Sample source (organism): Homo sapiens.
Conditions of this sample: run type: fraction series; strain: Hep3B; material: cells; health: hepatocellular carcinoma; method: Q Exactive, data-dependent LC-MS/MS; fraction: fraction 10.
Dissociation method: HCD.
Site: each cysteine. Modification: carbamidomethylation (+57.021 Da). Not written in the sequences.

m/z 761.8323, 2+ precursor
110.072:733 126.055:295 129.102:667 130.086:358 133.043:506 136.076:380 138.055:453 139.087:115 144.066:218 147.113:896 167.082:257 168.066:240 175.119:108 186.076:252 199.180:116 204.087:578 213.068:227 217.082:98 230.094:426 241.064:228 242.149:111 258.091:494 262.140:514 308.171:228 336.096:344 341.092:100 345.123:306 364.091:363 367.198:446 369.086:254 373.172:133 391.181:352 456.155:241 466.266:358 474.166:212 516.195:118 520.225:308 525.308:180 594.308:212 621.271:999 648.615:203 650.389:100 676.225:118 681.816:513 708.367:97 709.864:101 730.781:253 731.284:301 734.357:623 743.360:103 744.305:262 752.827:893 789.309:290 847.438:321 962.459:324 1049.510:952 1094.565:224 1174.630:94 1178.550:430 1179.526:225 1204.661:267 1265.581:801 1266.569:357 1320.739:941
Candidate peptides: {"CPSESDIITEEDK": 0.99}
Chemical formula: C61H99N15O28S
Monoisotopic mass: 1521.6505 Da
Precursor error: -0.3 ppm
Share of listed intensity explained: 54%
Protein match: PC4 and SFRS1-interacting protein (PSIP1, O75475)
Residues: 204-216
Protein's organism: Homo sapiens
Stretches of unproven order: none
Ion assignments:
ion	m/z
y5	621.271
y9	1049.510
y1	147.113
p-H2O++	752.827
y11	1265.581
y1-H2O	129.102
y6	734.357
y2	262.140
y12++	681.816
a1	133.043
b2	258.091
y10	1178.550
a2	230.094
y1-NH3	130.086
y3	391.181
y8	962.459
y7	847.438
y4	520.225
b3	345.123
b7	789.309
b4-H2O	456.155
b4	474.166
y3-H2O	373.172
internal-PSESD	516.195
b6	676.225
internal-SE	217.082